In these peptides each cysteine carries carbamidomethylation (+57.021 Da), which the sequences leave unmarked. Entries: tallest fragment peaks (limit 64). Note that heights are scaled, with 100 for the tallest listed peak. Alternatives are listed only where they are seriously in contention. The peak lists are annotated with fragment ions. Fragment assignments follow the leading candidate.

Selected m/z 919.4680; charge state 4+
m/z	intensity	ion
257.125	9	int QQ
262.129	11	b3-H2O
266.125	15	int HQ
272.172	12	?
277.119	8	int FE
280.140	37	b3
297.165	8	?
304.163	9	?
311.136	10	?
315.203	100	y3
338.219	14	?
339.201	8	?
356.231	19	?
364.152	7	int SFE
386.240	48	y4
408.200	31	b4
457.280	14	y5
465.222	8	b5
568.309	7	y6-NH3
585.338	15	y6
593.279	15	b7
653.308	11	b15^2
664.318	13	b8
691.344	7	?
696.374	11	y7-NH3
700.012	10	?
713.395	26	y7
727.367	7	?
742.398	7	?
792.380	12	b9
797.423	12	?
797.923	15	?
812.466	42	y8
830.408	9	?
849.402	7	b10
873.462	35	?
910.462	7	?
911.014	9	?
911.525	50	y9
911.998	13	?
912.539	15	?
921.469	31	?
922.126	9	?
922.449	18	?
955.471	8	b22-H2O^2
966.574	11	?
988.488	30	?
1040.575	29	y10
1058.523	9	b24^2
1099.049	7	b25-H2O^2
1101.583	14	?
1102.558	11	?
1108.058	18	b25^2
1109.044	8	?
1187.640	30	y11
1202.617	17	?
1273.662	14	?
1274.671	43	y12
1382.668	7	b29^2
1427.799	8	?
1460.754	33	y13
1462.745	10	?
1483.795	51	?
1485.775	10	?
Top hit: AAHQGGAAQGGGGERPKPAATGSTVWSFEVVQQAAPKA
Confidence: secure
Elemental formula: C159H248N50O51 | Calculated monoisotopic mass: 3673.8350 Da | Explained intensity: 59% | Backbone bonds with an ion: 20 of 37 | Measured neutral mass: 3673.843 Da

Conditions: The origin of the sample is Streptomyces peucetius subsp. caesius. Digestion protease: trypsin. Tandem mass spectra were obtained on Q Exactive HF by means of HCD fragmentation.